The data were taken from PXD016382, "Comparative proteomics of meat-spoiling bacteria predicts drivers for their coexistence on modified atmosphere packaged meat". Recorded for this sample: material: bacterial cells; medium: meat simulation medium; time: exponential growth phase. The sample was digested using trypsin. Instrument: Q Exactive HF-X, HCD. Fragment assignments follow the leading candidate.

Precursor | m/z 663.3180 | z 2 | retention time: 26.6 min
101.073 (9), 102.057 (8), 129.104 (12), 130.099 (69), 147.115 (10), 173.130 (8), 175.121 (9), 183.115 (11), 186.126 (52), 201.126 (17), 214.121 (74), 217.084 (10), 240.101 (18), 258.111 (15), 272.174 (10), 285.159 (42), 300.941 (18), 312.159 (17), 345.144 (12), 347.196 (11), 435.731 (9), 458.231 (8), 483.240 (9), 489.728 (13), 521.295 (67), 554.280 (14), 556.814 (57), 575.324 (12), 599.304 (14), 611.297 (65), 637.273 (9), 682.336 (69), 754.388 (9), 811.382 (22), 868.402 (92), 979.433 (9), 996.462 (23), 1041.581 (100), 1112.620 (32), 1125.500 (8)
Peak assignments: {"y1 +R": 175.121, "y2 +P": 272.174, "y5 +N[Ammonia-loss]GG": 483.240, "y6 +A": 554.280, "y7 +G": 611.297, "y8 +A": 682.336, "y9 +E": 811.382, "y10 +G": 868.402, "y11 +Q": 996.462, "y12 +E": 1125.500, "b2 +LS": 201.126, "b4 +EQ": 458.231, "y11-NH3": 979.433, "y11-H2O^2": 489.728, "b2-H2O": 183.115, "b3-H2O": 312.159, "a2": 173.130, "int(GEA-H2O)": 240.101, "int(GEA)": 258.111, "int(SEQ)": 345.144, "immonium Q": 101.073, "immonium E": 102.057}
What it could be:
* LSEQGEAGAN[Ammonia-loss]GGPR (prob. 55%)